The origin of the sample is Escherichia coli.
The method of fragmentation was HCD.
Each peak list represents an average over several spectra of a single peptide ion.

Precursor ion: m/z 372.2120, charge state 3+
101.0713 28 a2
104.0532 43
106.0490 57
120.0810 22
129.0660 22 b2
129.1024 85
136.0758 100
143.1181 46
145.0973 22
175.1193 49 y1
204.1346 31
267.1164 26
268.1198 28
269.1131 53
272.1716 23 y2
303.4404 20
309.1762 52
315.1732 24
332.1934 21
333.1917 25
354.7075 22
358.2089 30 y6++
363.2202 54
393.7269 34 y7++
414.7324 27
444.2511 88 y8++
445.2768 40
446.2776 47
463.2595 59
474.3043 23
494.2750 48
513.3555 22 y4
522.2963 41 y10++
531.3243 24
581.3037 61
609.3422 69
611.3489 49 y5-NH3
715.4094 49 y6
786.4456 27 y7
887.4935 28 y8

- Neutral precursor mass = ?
  By the relation M = (m/z − 1.00728) × 3, M is 1113.614 Da.

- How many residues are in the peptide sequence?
  A total of 11 residues.

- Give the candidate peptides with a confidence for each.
  AGVTASDKLPR
Conf.: high